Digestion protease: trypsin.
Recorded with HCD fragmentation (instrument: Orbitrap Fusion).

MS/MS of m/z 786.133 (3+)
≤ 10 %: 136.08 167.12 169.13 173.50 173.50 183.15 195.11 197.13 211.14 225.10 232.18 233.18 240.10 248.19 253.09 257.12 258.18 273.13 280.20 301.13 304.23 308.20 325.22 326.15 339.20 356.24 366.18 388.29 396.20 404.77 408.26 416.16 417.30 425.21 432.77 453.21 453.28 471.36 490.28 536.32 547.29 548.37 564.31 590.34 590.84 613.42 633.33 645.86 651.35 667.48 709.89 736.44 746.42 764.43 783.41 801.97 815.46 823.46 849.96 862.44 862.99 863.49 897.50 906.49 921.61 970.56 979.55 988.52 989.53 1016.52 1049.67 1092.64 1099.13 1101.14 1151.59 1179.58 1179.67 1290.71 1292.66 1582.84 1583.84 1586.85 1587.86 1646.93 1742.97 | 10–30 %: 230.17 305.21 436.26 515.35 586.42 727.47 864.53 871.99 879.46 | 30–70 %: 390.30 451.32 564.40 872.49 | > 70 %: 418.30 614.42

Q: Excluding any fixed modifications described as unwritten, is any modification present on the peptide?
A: Yes, record a TMTpro tag on the N-terminus and a TMTpro tag on K15.

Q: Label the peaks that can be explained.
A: y1 +K[TMTpro] 451.32; y2 +L 564.40; y3 +Y 727.47; y4 +H 864.53; y4^2 432.77; y5 +D 979.55; y5^2 490.28; y6 +L 1092.64; y7 +S 1179.67; y7^2 590.34; y11^2 823.46; y12 +P 1742.97; y12^2 871.99; b1 +[TMTpro]-L 418.30; b2 +P 515.35; b3 +V 614.42; b6 +PPL 921.61; b7 +Q 1049.67; b12^2 815.46; y8-NH3 1290.71; y8-NH3^2 645.86; y9-NH3^2 709.89; y12-H2O^2 862.99; a1 390.30; a3 586.42; int. PP-CO 167.12; int. PV-CO 169.13; int. PL-CO 183.15; int. PP 195.11; int. PV 197.13; int. PL 211.14; int. DH-CO 225.10; int. DH 253.09; int. QQ 257.12; int. HY-CO 273.13; int. HY 301.13; int. PPL 308.20; int. PLQ 339.20; int. LDH 366.18; int. DHY 416.16; int. PPLQ 436.26; int. SLDH 453.21; int. PPLQQ 564.31; int. PPLQQS 651.35; Y immonium 136.08; whole tag 305.21; y7^2 iso1 590.84; y12^2 iso1 872.49

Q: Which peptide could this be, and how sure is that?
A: [TMTpro]-LPVPPLQQSLDHYLK[TMTpro]
Confidence: confident
Close rivals: none

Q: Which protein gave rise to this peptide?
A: Carnitine O-acetyltransferase (Crat, Q704S8), residues 38 to 52.

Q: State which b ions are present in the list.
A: b1, b2, b3, b6, b7 and b12.

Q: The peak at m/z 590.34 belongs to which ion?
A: The ion at m/z 590.34 is y7^2, corresponding to the last 7 residues (SLDHYLK), charge 2+.